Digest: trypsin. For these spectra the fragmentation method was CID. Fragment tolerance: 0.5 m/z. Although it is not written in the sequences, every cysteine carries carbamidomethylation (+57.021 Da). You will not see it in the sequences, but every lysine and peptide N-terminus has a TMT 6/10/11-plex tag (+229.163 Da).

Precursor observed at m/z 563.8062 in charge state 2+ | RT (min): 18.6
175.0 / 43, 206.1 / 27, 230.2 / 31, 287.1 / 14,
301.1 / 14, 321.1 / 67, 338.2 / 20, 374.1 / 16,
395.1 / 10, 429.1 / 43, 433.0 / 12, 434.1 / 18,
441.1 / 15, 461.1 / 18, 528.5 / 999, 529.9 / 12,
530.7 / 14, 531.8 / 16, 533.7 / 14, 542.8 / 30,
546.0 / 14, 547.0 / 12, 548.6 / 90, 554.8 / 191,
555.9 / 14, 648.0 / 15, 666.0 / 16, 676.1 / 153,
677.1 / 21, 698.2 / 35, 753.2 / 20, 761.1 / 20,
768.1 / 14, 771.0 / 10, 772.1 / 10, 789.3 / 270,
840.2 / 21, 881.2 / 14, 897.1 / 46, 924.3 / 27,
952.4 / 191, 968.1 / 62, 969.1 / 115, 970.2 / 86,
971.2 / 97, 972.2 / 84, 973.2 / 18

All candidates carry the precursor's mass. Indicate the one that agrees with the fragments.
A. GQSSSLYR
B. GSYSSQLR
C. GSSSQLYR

Final answer: C, GSSSQLYR. Matched b and y ion counts: 7 for A, 6 for B and 12 for C.

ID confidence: 0.99
Peak assignments: b6 (789.3), precursor-H2O(2+) (554.8), b7 (952.4), b5 (676.1), y2-NH3 (321.1), y1 (175.0), a7 (924.3), b5 13C (677.1), y7 (840.2), y2 (338.2), y6 (753.2)